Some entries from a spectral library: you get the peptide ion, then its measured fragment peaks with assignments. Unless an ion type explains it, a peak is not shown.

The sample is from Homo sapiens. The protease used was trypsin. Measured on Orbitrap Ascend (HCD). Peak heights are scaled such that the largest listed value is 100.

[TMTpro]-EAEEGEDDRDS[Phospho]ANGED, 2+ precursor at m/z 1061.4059
1) 406.261   2 a1
2) 434.257   10 b1
3) 505.294   4 b2
4) 634.336   8 b3
5) 668.303   2 b9++
6) 725.815   9 b10++
7) 760.326   12 b11-H3PO4++
8) 763.379   7 b4
9) 795.845   4 b12-H3PO4++
10) 820.399   2 b5
11) 845.336   10 y8-H3PO4
12) 852.865   3 b13-H3PO4++
13) 901.853   2 b13++
14) 945.897   6 b15-H3PO4++
15) 949.443   4 b6
16) 960.364   13 y9-H3PO4
17) 994.888   5 b15++
18) 1012.416   100 prec-H3PO4++
19) 1052.400   7 prec-H2O++
20) 1058.346   4 y9
21) 1064.468   13 b7
22) 1075.390   2 y10-H3PO4
23) 1179.496   8 b8
24) 1261.455   6 y12-H3PO4
25) 1359.438   2 y12
26) 1390.494   3 y13-H3PO4
27) 1450.624   2 b10
28) 1590.573   5 y15-H3PO4
29) 1688.565   2 y15
Probability: 99%

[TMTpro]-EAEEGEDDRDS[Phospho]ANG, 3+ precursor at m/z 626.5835
1) 159.076   8 internal EG-CO
2) 169.060   5 internal EG-H2O
3) 173.055   5 y2-NH3
4) 187.071   14 internal EG
5) 190.082   7 y2
6) 201.086   5 internal AE
7) 241.081   10 internal EE-H2O
8) 259.092   5 internal EE
9) 305.214   5 cleaved tag
10) 406.261   4 a1
11) 434.257   56 b1
12) 477.298   8 a2
13) 487.283   8 b2-H2O
14) 505.294   85 b2
15) 606.341   13 a3
16) 616.327   4 b3-H2O
17) 634.336   100 b3
18) 668.301   4 b9++
19) 716.295   6 y7-H3PO4
20) 725.817   7 b10++
21) 735.383   7 a4
22) 745.368   4 b4-H2O
23) 760.326   24 b11-H3PO4++
24) 763.378   37 b4
25) 795.845   35 b12-H3PO4++
26) 802.391   5 b5-H2O
27) 820.400   25 b5
28) 831.321   13 y8-H3PO4
29) 912.270   5 y8-NH3
30) 929.296   6 y8
31) 949.440   5 b6
32) 960.364   6 y9-H3PO4
33) 1017.385   13 y10-H3PO4
34) 1064.468   5 b7
35) 1098.333   4 y10-NH3
36) 1115.359   5 y10
Probability: 99%